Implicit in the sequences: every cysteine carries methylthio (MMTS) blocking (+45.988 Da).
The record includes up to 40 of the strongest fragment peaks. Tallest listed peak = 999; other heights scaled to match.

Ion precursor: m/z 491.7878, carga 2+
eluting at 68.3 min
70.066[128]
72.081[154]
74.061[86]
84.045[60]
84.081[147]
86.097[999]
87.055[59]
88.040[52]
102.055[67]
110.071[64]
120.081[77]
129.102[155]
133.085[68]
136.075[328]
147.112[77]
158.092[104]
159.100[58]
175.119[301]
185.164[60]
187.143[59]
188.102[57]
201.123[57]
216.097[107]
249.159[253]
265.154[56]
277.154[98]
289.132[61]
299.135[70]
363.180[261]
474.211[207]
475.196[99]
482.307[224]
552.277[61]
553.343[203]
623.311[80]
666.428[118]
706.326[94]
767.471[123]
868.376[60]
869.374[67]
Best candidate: NTTIAPPIR - firm, 99%
Formula: C43H75N13O13 | Calculated mass: 981.5607 Da | Error: +0.3 ppm | Share of listed intensity explained: 47% | Bonds covered: 5 of 8 | Species: Saccharomyces cerevisiae | Precursor neutral mass: 981.561 Da
Annotated peaks: 70.066 [immonium P]; 74.061 [immonium T]; 86.097 [immonium L/I]; 87.055 [a_1]; 158.092 [y_1-NH3]; 175.119 [y_1]; 188.102 [a_2]; 216.097 [b_2]; 299.135 [b_3-H2O]; 482.307 [y_4]; 553.343 [y_5]; 666.428 [y_6]; 767.471 [y_7]

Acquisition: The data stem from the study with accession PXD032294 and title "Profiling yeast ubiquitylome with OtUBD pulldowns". In terms of species, the sample is from Saccharomyces cerevisiae. Protein cleavage by trypsin. The instrument used was Q Exactive.